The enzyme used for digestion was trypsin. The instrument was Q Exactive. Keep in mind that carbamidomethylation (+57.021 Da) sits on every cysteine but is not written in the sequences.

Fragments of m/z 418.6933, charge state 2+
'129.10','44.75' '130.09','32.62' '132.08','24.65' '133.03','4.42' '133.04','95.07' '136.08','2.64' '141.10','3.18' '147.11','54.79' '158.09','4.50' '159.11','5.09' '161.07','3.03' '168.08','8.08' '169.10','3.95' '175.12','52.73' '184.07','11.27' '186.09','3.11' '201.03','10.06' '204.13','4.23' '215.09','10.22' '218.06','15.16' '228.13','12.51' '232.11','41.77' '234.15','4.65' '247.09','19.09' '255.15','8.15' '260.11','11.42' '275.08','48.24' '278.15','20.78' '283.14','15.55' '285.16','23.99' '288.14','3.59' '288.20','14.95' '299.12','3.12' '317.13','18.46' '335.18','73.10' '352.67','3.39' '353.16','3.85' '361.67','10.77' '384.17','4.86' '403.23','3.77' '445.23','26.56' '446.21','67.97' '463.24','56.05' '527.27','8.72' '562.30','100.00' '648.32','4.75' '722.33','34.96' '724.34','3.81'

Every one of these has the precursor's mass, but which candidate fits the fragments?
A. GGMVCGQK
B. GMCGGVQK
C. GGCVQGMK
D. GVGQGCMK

Result: C, GGCVQGMK.

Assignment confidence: 99%
Interpreted peaks:
mz,ion
129.10,y(1)-H2O
130.09,y(1)-NH3
133.04,imm C(cam)
147.11,y(1)
158.09,internal QG-CO
186.09,internal QG
218.06,internal GC
228.13,internal VQ
232.11,internal CV-CO
247.09,a(3)
260.11,internal CV
275.08,b(3)
278.15,y(2)
285.16,internal VQG
317.13,internal GCV
335.18,y(3)
353.16,y(6)-NH3++
361.67,y(6)++
445.23,y(4)-H2O
446.21,y(4)-NH3
463.24,y(4)
562.30,y(5)
722.33,y(6)